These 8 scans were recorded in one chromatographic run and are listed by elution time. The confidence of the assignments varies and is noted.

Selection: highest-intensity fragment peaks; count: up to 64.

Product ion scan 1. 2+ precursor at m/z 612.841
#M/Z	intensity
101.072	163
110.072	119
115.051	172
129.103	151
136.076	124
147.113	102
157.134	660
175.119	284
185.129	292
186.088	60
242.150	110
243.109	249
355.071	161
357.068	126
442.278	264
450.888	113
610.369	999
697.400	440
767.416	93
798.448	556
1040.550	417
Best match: ALGGQTSPAPAVR - 0.99
Peak annotations: Q immonium (101.07) | internal-GG (115.05) | a2+ (157.13) | y1+ (175.12) | b2+ (185.13) | internal-GQ (186.09) | b3+ (242.15) | internal-GGQ (243.11) | y4+ (442.28) | y6+ (610.37) | y7+ (697.40) | y8+ (798.45) | y11+ (1040.55)

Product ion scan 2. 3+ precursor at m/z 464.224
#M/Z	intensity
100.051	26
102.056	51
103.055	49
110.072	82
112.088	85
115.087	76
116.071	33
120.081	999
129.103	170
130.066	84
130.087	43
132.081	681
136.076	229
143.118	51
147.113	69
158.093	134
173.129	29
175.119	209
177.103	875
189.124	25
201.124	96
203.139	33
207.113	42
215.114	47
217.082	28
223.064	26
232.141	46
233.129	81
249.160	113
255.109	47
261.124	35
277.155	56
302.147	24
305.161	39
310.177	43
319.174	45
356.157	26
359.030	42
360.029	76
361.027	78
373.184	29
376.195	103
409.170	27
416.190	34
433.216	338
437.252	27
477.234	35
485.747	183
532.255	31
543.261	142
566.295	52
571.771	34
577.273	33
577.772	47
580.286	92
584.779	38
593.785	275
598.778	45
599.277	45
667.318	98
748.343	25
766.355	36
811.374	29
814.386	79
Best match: (cam)-FTDRFSFGGSGR - 0.75
Peak annotations: R-NH3 immonium (112.09) | F immonium (120.08) | y1-NH3+ (158.09) | y1+ (175.12) | a1+ (177.10) | y2-NH3+ (215.11) | internal-TD (217.08) | y2+ (232.14) | y3-NH3+ (302.15) | y3+ (319.17) | internal-TDR (373.18) | y4+ (376.20) | y5-NH3+ (416.19) | y5+ (433.22) | y9-NH3++ (477.23) | y9++ (485.75) | y10++ (543.26) | b4+ (577.27) | y6+ (580.29) | y11-H2O++ (584.78) | y11++ (593.79) | y7+ (667.32) | b6+ (811.37) | y8+ (814.39)

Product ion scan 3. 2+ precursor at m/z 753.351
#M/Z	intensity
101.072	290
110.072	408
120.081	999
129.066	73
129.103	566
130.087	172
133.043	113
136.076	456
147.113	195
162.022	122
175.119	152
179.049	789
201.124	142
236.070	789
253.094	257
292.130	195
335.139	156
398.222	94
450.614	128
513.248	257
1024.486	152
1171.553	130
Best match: FLHDPAASQGFVGC(cam) - 0.90
Peak annotations: Q immonium (101.07) | H immonium (110.07) | F immonium (120.08) | C(cam) immonium (133.04) | y1+ (179.05) | y2+ (236.07) | internal-HD (253.09) | y3+ (335.14) | b3+ (398.22) | b4+ (513.25) | b10+ (1024.49) | b11+ (1171.55)

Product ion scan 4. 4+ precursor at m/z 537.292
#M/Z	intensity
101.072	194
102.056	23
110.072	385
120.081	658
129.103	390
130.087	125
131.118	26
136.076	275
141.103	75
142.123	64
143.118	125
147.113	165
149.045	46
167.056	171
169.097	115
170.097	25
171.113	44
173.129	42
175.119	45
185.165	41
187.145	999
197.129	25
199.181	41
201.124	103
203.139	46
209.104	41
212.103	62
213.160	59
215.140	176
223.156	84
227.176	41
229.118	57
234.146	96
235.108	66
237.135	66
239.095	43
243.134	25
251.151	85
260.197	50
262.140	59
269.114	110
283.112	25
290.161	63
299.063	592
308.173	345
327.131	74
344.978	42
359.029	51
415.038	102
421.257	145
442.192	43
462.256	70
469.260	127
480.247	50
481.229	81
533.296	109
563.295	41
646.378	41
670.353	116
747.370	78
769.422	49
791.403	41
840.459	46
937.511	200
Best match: TLAVHLPNDFTPAVHASLDK - 0.90
Peak annotations: H immonium (110.07) | F immonium (120.08) | y1-H2O+ (129.10) | y1-NH3+ (130.09) | internal-PA-CO (141.10) | internal-AV-CO (143.12) | y1+ (147.11) | internal-PA (169.10) | internal-AV (171.11) | internal-SL-CO (173.13) | a2+ (187.15) | b2-H2O+ (197.13) | internal-SL (201.12) | internal-HA (209.10) | internal-PN (212.10) | b2+ (215.14) | internal-HL-CO (223.16) | internal-LD (229.12) | internal-VH (237.14) | internal-HL (251.15) | y2+ (262.14) | internal-AVH (308.17) | internal-PND (327.13) | internal-LAVH (421.26) | y4+ (462.26) | y9++ (469.26) | y5+ (533.30) | internal-PAVHAS (563.30) | y6+ (670.35) | y14-H2O++ (747.37) | y7+ (769.42) | y8+ (840.46) | y9+ (937.51)

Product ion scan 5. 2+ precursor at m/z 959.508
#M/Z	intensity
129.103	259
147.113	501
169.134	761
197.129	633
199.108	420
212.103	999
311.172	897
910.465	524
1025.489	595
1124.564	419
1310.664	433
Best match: VPTPNVSVVDLTC(triox)RLEK - 0.35
Peak annotations: y1-H2O+ (129.10) | y1+ (147.11) | a2+ (169.13) | b2+ (197.13) | internal-PT (199.11) | internal-PN (212.10) | internal-PNV (311.17) | y7+ (910.47) | y8+ (1025.49) | y9+ (1124.56) | y11+ (1310.66)

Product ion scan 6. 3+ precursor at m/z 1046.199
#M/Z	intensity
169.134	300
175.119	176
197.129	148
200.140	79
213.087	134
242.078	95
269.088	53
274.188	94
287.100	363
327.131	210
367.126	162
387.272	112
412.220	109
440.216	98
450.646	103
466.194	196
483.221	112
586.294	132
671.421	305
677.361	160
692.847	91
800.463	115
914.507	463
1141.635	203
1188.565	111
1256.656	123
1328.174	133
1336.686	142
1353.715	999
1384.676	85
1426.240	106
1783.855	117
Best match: N(deam)GNPVAENFRVEEVNLPDNINEGQVLVR - 0.65 or NGN(deam)PVAENFRVEEVNLPDNINEGQVLVR - 0.20
Peak annotations for the first candidate: internal-PV-CO (169.13) | y1+ (175.12) | internal-PV (197.13) | internal-PD (213.09) | b3-H2O+ (269.09) | y2+ (274.19) | b3+ (287.10) | internal-PDN (327.13) | b4-NH3+ (367.13) | y3+ (387.27) | internal-NLPD (440.22) | b5-NH3+ (466.19) | b5+ (483.22) | y6+ (671.42) | y12++ (677.36) | y7+ (800.46) | y8+ (914.51) | y10+ (1141.64) | y11+ (1256.66) | y12-NH3+ (1336.69) | y12+ (1353.72) | b16+ (1783.86)

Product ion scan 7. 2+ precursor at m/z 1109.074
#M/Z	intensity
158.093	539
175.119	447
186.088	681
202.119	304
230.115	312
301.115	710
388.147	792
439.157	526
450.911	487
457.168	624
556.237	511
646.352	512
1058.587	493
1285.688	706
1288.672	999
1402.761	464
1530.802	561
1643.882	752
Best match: (cam)-GADSSVLELTEAELVTAEAVR - 0.40
Peak annotations: a2+ (158.09) | y1+ (175.12) | b2+ (186.09) | b3+ (301.12) | b4+ (388.15) | b5-H2O+ (457.17) | b6-H2O+ (556.24) | y6+ (646.35) | y10+ (1058.59) | y12+ (1288.67) | y14+ (1530.80) | y15+ (1643.88)

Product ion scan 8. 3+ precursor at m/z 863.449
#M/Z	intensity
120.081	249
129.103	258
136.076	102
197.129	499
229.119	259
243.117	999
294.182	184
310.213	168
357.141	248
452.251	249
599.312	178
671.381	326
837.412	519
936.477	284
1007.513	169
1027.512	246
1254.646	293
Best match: PVLPYTPGSDVAGVVEAVGDNVSAFK - 0.90
Peak annotations: F immonium (120.08) | y1-H2O+ (129.10) | Y immonium (136.08) | b2+ (197.13) | internal-VE (229.12) | y2+ (294.18) | b3+ (310.21) | internal-PGSD (357.14) | y4+ (452.25) | b6+ (671.38) | y8+ (837.41) | y9+ (936.48) | y10+ (1007.51) | b10+ (1027.51) | b13+ (1254.65)

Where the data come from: The sample material stems from Equus caballus. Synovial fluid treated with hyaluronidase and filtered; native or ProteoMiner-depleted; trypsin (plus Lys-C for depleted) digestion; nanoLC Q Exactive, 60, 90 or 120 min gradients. Digestion enzyme: trypsin. Acquisition was done on Q Exactive.